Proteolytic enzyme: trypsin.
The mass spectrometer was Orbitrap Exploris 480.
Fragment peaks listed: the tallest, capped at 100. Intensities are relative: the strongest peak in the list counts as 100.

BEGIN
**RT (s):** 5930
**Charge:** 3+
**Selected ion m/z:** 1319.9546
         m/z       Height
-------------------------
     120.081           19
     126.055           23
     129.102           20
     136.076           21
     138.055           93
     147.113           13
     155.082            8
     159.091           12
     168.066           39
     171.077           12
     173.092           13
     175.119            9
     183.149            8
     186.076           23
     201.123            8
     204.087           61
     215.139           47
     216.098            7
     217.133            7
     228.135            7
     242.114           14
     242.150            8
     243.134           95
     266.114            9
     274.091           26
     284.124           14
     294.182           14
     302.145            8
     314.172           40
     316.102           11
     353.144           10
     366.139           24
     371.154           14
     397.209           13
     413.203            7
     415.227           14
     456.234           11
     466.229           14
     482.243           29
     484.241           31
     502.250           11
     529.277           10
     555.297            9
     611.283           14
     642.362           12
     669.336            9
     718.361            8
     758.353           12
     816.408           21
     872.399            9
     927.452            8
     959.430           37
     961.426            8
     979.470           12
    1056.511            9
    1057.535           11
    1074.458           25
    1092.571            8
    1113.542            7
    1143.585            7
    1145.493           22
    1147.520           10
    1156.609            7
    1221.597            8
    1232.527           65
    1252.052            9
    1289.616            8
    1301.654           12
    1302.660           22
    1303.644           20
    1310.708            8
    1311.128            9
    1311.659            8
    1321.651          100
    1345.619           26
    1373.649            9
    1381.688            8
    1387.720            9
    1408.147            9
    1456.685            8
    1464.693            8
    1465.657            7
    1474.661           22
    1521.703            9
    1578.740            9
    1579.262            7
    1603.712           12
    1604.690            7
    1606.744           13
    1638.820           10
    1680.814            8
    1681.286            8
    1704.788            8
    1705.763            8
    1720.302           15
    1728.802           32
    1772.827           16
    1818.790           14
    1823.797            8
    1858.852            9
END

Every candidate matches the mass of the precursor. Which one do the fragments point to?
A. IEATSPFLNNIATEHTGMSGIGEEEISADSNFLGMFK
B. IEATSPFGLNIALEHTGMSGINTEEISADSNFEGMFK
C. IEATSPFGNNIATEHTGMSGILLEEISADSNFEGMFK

Candidate B. b and y ions matched to peaks: 10 for A, 23 for B and 19 for C.

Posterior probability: 99%
Explained peaks: 120.081 [Imm-F], 129.102 [y1-H2O], 147.113 [y1], 155.082 [AT-H2O internal], 173.092 [AT internal], 201.123 [IS internal], 215.139 [a2], 216.098 [NT internal], 228.135 [LN internal], 243.134 [b2], 294.182 [y2], 314.172 [b3], 397.209 [b4-H2O], 415.227 [b4], 482.243 [y4], 484.241 [b5-H2O], 502.250 [b5], 529.277 [PFGLN internal], 611.283 [y5], 642.362 [PFGLNI internal], 758.353 [y6], 872.399 [y7], 959.430 [y8], 1074.458 [y9], 1145.493 [y10], 1232.527 [y11], 1310.708 [b13-NH3], 1345.619 [y12], 1408.147 [y26^2], 1464.693 [y27^2], 1474.661 [y13], 1521.703 [y28^2], 1603.712 [y14], 1606.744 [y30^2], 1720.302 [y32-NH3^2], 1728.802 [y32^2], 1818.790 [y16]